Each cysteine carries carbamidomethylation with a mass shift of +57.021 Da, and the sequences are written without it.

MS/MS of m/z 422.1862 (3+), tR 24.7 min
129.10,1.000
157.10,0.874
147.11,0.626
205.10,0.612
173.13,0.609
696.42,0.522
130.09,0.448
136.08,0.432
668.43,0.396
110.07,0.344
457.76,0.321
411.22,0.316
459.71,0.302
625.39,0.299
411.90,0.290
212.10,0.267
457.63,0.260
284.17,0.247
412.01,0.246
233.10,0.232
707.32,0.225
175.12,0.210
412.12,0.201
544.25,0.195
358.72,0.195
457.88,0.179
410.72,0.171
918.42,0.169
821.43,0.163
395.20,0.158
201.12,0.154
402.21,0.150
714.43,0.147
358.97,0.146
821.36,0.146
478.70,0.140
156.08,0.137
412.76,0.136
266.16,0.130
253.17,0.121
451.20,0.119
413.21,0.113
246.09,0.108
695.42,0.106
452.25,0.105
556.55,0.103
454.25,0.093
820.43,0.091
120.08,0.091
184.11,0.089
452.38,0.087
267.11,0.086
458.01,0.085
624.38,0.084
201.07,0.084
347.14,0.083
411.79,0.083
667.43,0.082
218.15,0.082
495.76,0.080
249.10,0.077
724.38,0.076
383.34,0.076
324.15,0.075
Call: TMNPNYMEHK [0.99]
Formula: C53H81N15O17S2; Matched intensity: 40%; Bonds covered: 8 of 9; From protein: Pkinase-domain-containing protein (A0A0F7SEJ6); Location: 279-288; Order not fixed by the main ion series: T1-M2
Fragment assignments:
129.10 y1-H2O
147.11 y1
205.10 a2
130.09 y1-NH3
136.08 Imm-Y
110.07 Imm-H
459.71 y7²⁺
284.17 y2
233.10 b2
707.32 y5
544.25 y4
918.42 y7
395.20 y3-H2O
821.36 y6
266.16 y2-H2O
451.20 y7-NH3²⁺
413.21 y3
347.14 b3

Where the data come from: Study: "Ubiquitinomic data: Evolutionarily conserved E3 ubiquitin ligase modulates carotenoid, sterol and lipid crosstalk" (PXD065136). Organism: Phaffia rhodozyma. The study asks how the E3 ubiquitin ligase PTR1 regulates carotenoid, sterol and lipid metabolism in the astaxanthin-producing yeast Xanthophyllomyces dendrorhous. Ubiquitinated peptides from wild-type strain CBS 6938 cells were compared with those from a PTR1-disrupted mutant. The sample: strain: CBS 6938; material: cells; time: 12 h culture; extract: K-ε-GG ubiquitin remnant peptide enrichment. The digestion used trypsin. MS instrument: Q Exactive HF-X | fragmentation: HCD.